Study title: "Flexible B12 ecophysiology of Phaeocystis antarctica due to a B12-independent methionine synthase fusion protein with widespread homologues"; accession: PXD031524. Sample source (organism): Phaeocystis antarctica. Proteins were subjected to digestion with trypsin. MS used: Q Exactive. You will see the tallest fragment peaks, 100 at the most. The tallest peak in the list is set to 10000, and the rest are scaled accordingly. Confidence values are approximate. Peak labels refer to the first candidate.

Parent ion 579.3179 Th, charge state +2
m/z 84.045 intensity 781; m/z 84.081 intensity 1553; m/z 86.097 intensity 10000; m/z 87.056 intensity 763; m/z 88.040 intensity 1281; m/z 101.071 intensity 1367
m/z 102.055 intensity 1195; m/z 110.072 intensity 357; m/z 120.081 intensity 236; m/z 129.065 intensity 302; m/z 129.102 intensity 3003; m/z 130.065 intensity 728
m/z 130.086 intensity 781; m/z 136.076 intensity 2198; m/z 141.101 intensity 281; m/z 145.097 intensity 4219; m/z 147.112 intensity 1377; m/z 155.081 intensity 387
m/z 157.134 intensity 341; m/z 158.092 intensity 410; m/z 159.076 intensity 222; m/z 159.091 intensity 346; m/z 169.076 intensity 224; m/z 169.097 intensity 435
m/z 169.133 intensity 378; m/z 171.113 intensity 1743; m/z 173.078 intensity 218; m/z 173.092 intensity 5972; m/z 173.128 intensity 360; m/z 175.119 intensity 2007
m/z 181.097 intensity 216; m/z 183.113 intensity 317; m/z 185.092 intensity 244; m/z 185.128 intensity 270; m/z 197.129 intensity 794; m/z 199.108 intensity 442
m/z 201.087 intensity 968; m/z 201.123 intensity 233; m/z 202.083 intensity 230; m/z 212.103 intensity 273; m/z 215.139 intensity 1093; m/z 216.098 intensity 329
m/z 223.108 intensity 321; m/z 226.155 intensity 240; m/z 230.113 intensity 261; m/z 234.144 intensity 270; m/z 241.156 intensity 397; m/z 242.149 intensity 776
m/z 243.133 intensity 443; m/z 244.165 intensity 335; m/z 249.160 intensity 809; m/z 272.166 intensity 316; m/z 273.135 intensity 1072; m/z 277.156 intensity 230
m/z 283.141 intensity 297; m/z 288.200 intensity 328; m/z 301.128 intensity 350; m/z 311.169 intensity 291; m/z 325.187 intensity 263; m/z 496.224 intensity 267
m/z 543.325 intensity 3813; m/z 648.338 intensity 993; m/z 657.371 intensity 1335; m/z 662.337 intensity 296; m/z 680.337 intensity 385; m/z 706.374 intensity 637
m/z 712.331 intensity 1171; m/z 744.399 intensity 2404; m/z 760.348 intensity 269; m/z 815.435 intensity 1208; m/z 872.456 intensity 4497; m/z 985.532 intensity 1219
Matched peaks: y1 175.119, y2 288.200, y5 543.325, y6 657.371, y7 744.399, y8 815.435, y9 872.456, b2 173.092, y1-NH3 158.092, b2-H2O 155.081, b4-H2O 325.187, a2 145.097, internal-GA-CO 101.071, internal-GA 129.065, internal-AL-CO 157.134, internal-AS 159.076, internal-LG 171.113, internal-PS 185.092, internal-AL 185.128, internal-SN 202.083, internal-NP 212.103, internal-GAS 216.098, internal-ALG 242.149, imm L/I 86.097, imm N 87.056
Proposed peptides: {"TALGASNPSALR": "99%"}
Modifications: none
Precursor mass error: +1.0 ppm
Explained intensity: 59%
Bond coverage: 8 of 11
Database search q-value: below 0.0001
Order taken from the database: T1-A2, P8-A10